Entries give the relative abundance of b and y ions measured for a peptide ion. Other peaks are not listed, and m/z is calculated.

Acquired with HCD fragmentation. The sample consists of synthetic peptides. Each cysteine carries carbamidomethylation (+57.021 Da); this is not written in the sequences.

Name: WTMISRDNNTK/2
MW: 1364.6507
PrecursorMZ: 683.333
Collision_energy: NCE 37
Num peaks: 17
147.113 34 y1+
248.160 30 y2+
288.134 39 b2+
362.203 5 y3+
419.175 5 b3+
476.246 11 y4+
539.769 5 y9++
590.293 14 y10++
591.273 9 y5+
747.374 11 y6+
834.406 68 y7+
890.419 16 b7+
947.490 57 y8+
1004.462 5 b8+
1078.531 100 y9+
1118.505 20 b9+
1179.579 73 y10+

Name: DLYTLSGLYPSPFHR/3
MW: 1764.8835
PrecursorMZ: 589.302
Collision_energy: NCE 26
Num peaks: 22
175.119 10 y1+
229.118 30 b2+
278.653 5 y4++
312.178 1 y2+
370.696 22 y6++
392.182 9 b3+
452.227 10 y7++
493.229 6 b4+
537.280 10 y9++
556.299 16 y4+
580.796 24 y10++
637.338 24 y11++
643.331 7 y5+
687.862 36 y12++
693.345 1 b6+
740.384 100 y6+
750.367 3 b7+
769.394 55 y13++
903.447 25 y7+
1016.531 3 y8+
1073.553 8 y9+
1160.585 9 y10+

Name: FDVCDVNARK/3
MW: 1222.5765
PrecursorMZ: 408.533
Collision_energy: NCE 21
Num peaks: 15
147.113 2 y1+
244.651 2 y4++
263.103 27 b2+
294.185 18 y5++
351.698 3 y6++
362.171 3 b3+
374.251 4 y3+
431.714 51 y7++
481.248 100 y8++
488.294 14 y4+
538.761 99 y9++
587.362 4 y5+
637.229 5 b5+
702.389 7 y6+
862.420 5 y7+

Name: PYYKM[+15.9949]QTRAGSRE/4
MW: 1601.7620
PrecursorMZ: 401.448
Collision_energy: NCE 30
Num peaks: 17
148.060 4 y1+
261.123 36 b2+
276.644 4 b4++
304.162 4 y2+
338.180 13 y6++
388.704 49 y7++
391.194 7 y3+
393.868 31 y10+++
424.187 11 b3+
448.215 84 y4+
452.733 89 y8++
502.577 89 y12+++
519.252 18 y5+
526.251 89 y9++
552.282 4 b4+
590.299 100 y10++
671.830 40 y11++

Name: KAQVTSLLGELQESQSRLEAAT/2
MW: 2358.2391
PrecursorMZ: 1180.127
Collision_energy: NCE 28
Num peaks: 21
328.198 9 b3+
427.266 27 b4+
528.314 18 b5+
615.346 9 b6+
728.430 36 b7+
747.400 18 y7+
841.514 64 b8+
875.458 18 y8+
898.536 9 b9+
928.497 9 b17++
962.490 27 y9+
985.039 18 b18++
1027.578 27 b10+
1049.561 45 b19++
1085.079 36 b20++
1091.533 27 y10+
1120.598 100 b21++
1140.662 18 b11+
1219.591 27 y11+
1332.675 18 y12+
1518.740 27 y14+

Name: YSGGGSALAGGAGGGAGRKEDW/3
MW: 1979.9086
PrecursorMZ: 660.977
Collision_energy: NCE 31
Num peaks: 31
205.097 5 y1+
251.103 31 b2+
320.124 2 y2+
365.146 2 b4+
459.725 2 y8++
488.236 3 y9++
516.747 8 y10++
552.265 4 y11++
580.236 2 b7+
580.776 8 y12++
609.286 35 y13++
644.805 54 y14++
693.320 2 b8+
701.347 41 y15++
736.866 20 y16++
764.357 11 b9+
780.382 11 y17++
790.384 6 y6+
808.892 16 y18++
837.403 19 y19++
861.421 3 y7+
865.914 100 y20++
909.430 66 y21++
918.443 4 y8+
975.464 7 y9+
1032.486 18 y10+
1103.523 4 y11+
1160.544 8 y12+
1217.566 25 y13+
1288.603 18 y14+
1401.687 4 y15+

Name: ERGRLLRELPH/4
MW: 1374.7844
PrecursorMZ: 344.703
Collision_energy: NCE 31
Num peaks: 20
156.077 96 y1+
250.140 20 b4++
253.130 27 y2+
286.151 3 b2+
294.519 33 b7+++
306.682 5 b5++
326.182 5 y5++
337.533 100 b8+++
343.172 2 b3+
363.224 15 b6++
364.221 37 y9+++
375.228 33 b9+++
382.724 14 y6++
407.579 73 b10+++
416.255 3 y10+++
439.266 10 y7++
441.275 11 b7++
505.796 7 b8++
545.828 2 y9++
562.338 3 b9++